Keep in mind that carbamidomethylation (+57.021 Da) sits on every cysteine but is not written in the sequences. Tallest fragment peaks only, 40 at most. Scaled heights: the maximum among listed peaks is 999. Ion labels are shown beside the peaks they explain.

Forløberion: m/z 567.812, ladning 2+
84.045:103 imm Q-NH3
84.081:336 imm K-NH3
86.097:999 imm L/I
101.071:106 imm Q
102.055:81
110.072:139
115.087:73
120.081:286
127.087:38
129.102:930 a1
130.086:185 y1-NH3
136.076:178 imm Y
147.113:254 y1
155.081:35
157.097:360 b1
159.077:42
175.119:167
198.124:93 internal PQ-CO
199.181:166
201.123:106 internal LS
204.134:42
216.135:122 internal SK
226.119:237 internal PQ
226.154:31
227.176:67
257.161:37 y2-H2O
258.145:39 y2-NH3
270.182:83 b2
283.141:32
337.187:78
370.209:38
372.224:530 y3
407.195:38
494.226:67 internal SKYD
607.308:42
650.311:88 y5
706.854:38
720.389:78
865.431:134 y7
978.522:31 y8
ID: (+43.01)-LLSKYDPQK, probability 99%
Elemental formula: C51H83N13O16
Matched intensity: 77%
Bond coverage: 5 of 8
Species: Homo sapiens
Precursor neutral mass: 1133.609 Da
Order not fixed by the main ion series: S3-K4, Y5-D6, P7-Q8

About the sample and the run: The sample derives from Homo sapiens. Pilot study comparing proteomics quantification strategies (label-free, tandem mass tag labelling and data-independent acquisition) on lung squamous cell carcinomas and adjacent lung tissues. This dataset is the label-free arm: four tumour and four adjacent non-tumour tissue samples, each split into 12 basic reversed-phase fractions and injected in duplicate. Conditions of this sample: material: lung tissue; clinical group: lung squamous cell carcinoma tumor; method: label-free LC-MS/MS, Q Exactive, basic reversed-phase fractionation; fraction: bRPLC fraction 03. The proteins were cleaved with trypsin. MS2 fragmentation method: HCD.